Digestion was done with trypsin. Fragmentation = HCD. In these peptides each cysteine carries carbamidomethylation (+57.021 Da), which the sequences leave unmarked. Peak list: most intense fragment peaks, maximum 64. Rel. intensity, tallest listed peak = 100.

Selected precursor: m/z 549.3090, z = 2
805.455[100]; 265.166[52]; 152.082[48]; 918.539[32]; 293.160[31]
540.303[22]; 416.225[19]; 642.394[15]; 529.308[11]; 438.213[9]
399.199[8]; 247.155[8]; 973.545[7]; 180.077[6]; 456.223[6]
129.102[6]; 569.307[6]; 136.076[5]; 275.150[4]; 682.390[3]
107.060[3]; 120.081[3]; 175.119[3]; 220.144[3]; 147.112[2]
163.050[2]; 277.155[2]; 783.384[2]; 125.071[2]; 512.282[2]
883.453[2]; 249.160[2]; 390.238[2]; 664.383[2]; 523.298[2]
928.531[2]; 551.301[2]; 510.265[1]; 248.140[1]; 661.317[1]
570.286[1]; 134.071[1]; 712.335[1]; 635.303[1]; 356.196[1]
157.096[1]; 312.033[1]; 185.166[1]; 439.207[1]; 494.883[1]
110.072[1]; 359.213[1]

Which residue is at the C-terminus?
Arginine, i.e. R.

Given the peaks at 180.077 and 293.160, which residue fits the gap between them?
That is a gap of 113.083, so it matches leucine or isoleucine (L/I) (residue mass 113.084).

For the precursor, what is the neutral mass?
1096.603 Da, which is the difference m/z − 1.00728 multiplied by 2.

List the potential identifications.
[+42.0106]-HIYLLPSGR
ID confidence: firm

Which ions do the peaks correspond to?
175.119 y1; 416.225 y4; 529.308 y5; 642.394 y6; 805.455 y7; 918.539 y8; 180.077 b1; 293.160 b2; 456.223 b3; 569.307 b4; 682.390 b5; 399.199 y4-NH3; 512.282 y5-NH3; 275.150 b2-H2O; 438.213 b3-H2O; 551.301 b4-H2O; 664.383 b5-H2O; 152.082 a1; 265.166 a2; 540.303 precursor-H2O²⁺; 249.160 internal IY-CO; 277.155 internal IY; 390.238 internal IYL; 110.072 imm. H; 136.076 imm. Y

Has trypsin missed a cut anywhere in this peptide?
No.

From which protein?
Aspartate aminotransferase, cytoplasmic (GOT1, P17174), residues 379 to 387.

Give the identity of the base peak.
m/z 805.455 is due to y7, that is, the last 7 residues (YLLPSGR), charge 1+.

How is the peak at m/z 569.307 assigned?
The m/z 569.307 peak is b4, meaning the first 4 residues (HIYL), charge 1+.